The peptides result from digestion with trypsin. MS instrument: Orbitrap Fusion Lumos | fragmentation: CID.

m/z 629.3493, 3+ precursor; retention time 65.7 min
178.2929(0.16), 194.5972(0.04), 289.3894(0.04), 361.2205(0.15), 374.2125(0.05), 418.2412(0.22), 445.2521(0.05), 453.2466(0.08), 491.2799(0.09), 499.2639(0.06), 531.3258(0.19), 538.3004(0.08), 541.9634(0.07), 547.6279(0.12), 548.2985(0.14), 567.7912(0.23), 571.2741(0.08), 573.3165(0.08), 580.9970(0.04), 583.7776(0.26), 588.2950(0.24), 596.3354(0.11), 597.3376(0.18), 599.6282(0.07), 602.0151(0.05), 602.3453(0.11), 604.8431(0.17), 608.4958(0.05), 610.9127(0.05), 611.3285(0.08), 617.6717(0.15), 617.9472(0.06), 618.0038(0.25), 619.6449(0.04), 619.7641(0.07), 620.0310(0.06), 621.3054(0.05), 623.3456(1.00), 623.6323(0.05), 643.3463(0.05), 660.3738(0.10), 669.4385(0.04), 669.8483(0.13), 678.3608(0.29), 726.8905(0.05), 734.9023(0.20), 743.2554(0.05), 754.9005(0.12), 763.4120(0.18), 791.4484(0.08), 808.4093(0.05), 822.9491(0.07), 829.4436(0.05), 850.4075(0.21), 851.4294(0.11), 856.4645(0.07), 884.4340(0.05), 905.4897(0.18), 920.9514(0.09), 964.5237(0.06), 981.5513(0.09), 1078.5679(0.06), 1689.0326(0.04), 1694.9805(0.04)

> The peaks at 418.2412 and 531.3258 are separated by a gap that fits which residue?
The observed gap, 113.0846, agrees with the residue mass of leucine or isoleucine (L/I), 113.0841.

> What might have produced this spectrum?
{"QISRPSAAGINLM[Oxidation]IGSVR": 0.99}

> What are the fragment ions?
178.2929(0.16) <?>, 194.5972(0.04) <?>, 289.3894(0.04) <?>, 361.2205(0.15) <y3>, 374.2125(0.05) <int. LM[Oxidation]I>, 418.2412(0.22) <y4>, 445.2521(0.05) <?>, 453.2466(0.08) <y8^2+>, 491.2799(0.09) <b10^2+>, 499.2639(0.06) <?>, 531.3258(0.19) <y5>, 538.3004(0.08) <y10^2+>, 541.9634(0.07) <?>, 547.6279(0.12) <?>, 548.2985(0.14) <b11^2+>, 567.7912(0.23) <?>, 571.2741(0.08) <?>, 573.3165(0.08) <?>, 580.9970(0.04) <?>, 583.7776(0.26) <?>, 588.2950(0.24) <?>, 596.3354(0.11) <b12-NH3^2+>, 597.3376(0.18) <?>, 599.6282(0.07) <?>, 602.0151(0.05) <?>, 602.3453(0.11) <?>, 604.8431(0.17) <b12^2+>, 608.4958(0.05) <?>, 610.9127(0.05) <?>, 611.3285(0.08) <?>, 617.6717(0.15) <?>, 617.9472(0.06) <?>, 618.0038(0.25) <?>, 619.6449(0.04) <?>, 619.7641(0.07) <?>, 620.0310(0.06) <?>, 621.3054(0.05) <?>, 623.3456(1.00) <parent-H2O^3+>, 623.6323(0.05) <?>, 643.3463(0.05) <?>, 660.3738(0.10) <?>, 669.4385(0.04) <?>, 669.8483(0.13) <b13-NH3^2+>, 678.3608(0.29) <y6>, 726.8905(0.05) <?>, 734.9023(0.20) <b14^2+>, 743.2554(0.05) <?>, 754.9005(0.12) <b15-NH3^2+>, 763.4120(0.18) <b15^2+>, 791.4484(0.08) <y7>, 808.4093(0.05) <?>, 822.9491(0.07) <y16^2+>, 829.4436(0.05) <?>, 850.4075(0.21) <?>, 851.4294(0.11) <?>, 856.4645(0.07) <b17^2+>, 884.4340(0.05) <?>, 905.4897(0.18) <y8>, 920.9514(0.09) <?>, 964.5237(0.06) <b10-NH3>, 981.5513(0.09) <b10>, 1078.5679(0.06) <b11-NH3>, 1689.0326(0.04) <?>, 1694.9805(0.04) <?>

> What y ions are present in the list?
y3, y4, y5, y6, y7, y8, y10 and y16.

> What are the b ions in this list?
b10, b11, b12, b14, b15 and b17.

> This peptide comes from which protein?
ATP-dependent RNA helicase A (Dhx9, O70133), residues 1138 to 1155.

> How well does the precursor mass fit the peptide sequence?
The calculated value is m/z 629.3474, and the resulting error is +3.0 ppm.